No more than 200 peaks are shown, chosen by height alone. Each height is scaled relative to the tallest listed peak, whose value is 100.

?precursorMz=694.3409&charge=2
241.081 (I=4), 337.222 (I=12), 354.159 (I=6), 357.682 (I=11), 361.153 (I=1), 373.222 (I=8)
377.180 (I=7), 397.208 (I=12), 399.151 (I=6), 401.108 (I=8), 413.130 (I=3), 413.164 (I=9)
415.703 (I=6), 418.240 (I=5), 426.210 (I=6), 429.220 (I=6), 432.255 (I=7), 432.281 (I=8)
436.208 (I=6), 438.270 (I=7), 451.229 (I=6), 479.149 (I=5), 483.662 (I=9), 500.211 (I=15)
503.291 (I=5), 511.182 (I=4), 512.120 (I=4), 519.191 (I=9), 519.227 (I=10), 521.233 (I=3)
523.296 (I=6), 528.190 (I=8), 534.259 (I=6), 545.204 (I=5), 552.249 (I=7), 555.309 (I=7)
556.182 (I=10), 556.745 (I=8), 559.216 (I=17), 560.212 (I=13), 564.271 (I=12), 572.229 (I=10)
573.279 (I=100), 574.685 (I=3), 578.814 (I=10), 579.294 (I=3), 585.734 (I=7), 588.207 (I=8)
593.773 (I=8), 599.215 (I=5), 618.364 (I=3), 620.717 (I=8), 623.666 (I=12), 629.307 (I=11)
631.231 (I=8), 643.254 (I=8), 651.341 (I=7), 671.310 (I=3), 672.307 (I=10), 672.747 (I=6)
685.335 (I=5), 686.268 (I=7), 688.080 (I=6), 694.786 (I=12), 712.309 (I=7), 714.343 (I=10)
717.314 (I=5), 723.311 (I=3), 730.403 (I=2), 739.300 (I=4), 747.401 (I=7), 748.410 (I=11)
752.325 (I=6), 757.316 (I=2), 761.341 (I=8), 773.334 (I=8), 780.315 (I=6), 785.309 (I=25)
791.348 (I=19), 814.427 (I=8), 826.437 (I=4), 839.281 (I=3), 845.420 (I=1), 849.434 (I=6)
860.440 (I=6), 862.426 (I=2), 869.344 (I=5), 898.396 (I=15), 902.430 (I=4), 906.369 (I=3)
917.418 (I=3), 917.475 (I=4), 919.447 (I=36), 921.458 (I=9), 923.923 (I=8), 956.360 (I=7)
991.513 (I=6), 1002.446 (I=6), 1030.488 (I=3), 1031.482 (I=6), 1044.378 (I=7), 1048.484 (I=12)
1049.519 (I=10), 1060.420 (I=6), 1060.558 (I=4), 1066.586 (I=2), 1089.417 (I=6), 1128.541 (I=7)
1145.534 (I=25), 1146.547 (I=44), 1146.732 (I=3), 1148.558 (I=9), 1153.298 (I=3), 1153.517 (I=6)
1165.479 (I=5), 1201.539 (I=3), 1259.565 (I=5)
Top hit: EIPEGDEWALTK
Conf.: 90%
Modified residues: none; Formula: C62H94N14O22; Theoretical neutral mass: 1386.6667 Da; Share of listed intensity explained: 27%; Bond coverage: 7 of 11; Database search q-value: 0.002; Neutral mass: 1386.667 Da; Residues whose order the peaks leave open: E1-I2, A9-K12
Assignments:
- 397.208: internal IPEG
- 399.151: internal PEGD
- 432.281: y4
- 451.229: y8-H2O++
- 528.190: internal PEGDE
- 564.271: y10-H2O++
- 573.279: y10++
- 618.364: y5
- 685.335: p-H2O++
- 747.401: y6
- 752.325: b7-H2O
- 862.426: y7
- 902.430: y8-NH3
- 919.447: y8
- 1030.488: y9-H2O
- 1031.482: y9-NH3
- 1048.484: y9
- 1128.541: y10-NH3
- 1145.534: y10

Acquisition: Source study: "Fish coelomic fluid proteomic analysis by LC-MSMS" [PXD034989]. Enzymatic digestion was performed using trypsin. The data come from timsTOF Pro.